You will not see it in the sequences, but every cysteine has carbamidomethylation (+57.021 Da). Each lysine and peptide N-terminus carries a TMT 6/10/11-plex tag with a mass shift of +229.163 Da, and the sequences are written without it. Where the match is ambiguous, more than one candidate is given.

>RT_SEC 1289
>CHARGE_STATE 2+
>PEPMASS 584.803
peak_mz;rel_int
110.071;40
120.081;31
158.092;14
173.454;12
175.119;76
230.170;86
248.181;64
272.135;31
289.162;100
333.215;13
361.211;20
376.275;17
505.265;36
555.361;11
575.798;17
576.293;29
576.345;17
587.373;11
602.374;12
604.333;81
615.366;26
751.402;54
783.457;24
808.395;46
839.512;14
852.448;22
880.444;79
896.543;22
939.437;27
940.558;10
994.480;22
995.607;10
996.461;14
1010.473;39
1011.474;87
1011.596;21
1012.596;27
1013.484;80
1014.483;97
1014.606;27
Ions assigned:
175.119: y1
289.162: y2
808.395: y7
361.211: b1
505.265: b3
604.333: b4
751.402: b5
880.444: b6
994.480: b7
158.092: y1-NH3
272.135: y2-NH3
333.215: a1
852.448: a6
575.798: parent-H2O++
576.293: parent-NH3++
120.081: immonium F
230.170: tag ion
Plausible peptides:
  MGSVFENR: almost certain
Mods: only the fixed ones; Monoisotopic mass: 1167.5909 Da; Intensity explained: 52%; Cleavages seen: 6 of 7; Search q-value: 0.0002; From protein: Dynein axonemal intermediate chain 3 (DNAI3, Q8IWG1); Location: 497-504; Organism: Homo sapiens; Neutral mass: 1167.591 Da

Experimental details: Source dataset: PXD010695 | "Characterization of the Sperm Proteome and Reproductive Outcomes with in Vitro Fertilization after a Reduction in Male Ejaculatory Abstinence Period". The sample under study is from Homo sapiens. The sample: material: sperm from semen; clinical group: normal. Digestion: trypsin. Run on Orbitrap Fusion, fragmented with HCD.